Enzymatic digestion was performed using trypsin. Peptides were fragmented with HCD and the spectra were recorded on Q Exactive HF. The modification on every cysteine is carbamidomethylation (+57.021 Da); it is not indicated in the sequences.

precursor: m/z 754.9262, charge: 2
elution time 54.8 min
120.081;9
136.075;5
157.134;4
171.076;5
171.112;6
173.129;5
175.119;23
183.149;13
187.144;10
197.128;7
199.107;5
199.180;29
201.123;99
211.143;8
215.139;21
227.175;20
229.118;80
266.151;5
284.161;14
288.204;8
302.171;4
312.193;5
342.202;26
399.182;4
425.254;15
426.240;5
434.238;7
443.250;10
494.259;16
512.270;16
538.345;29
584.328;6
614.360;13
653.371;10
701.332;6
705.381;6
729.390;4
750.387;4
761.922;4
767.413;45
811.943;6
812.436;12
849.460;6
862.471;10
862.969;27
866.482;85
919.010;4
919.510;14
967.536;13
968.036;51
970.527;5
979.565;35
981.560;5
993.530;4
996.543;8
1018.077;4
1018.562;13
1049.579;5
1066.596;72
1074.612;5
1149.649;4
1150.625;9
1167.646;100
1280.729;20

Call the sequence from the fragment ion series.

Converting the precursor at m/z 754.9262 (2+) to neutral mass gives 1507.838 Da.

Here is the y series, read from the C-terminus and starting from water plus a proton (19.018):
y1 175.119: +156.101 = R
y2 288.204: +113.085 = L/I
y4 538.345: +250.141 = a gap consistent with H + L/I
y5 653.371: +115.026 = D
y6 767.413: +114.042 = N
y7 866.482: +99.069 = V
y8 979.565: +113.083 = L/I
y9 1066.596: +87.031 = S
y10 1167.646: +101.050 = T
y11 1280.729: +113.083 = L/I
What remains between the final y ion and the whole peptide (MH+)? 228.12 = a gap consistent with D + L/I, or E + V

Here is the b series, read from the N-terminus and starting from a proton (1.007):
b2 229.118: +228.111 = a gap consistent with D + L/I, or E + V, or M + P
b3 342.202: +113.084 = L/I
b4 443.250: +101.048 = T

Putting the steps together: (228.111 Da)LTSLVND(250.141 Da)LR. This is not a full sequence. I and L are not distinguished.

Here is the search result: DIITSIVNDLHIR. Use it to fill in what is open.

228.111 Da is DI, whose residues add up to 228.111.
250.141 Da is LH, whose residues add up to 250.143.
The peptide's calculated mass is 1507.836 Da.

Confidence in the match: very strong
Assignments: 175.119 is y1 | 187.144 is internal-IT-CO | 197.128 is internal-IT-H2O | 199.180 is internal-II-CO | 201.123 is a2 | 215.139 is internal-IT | 227.175 is internal-II | 229.118 is b2 | 284.161 is internal-ITS-H2O | 288.204 is y2 | 302.171 is internal-ITS | 342.202 is b3 | 443.250 is b4 | 512.270 is b5-H2O | 538.345 is y4 | 584.328 is y10(2+) | 653.371 is y5 | 750.387 is y6-NH3 | 767.413 is y6 | 849.460 is y7-NH3 | 866.482 is y7 | 979.565 is y8 | 1049.579 is y9-NH3 | 1066.596 is y9 | 1150.625 is y10-NH3 | 1167.646 is y10 | 1280.729 is y11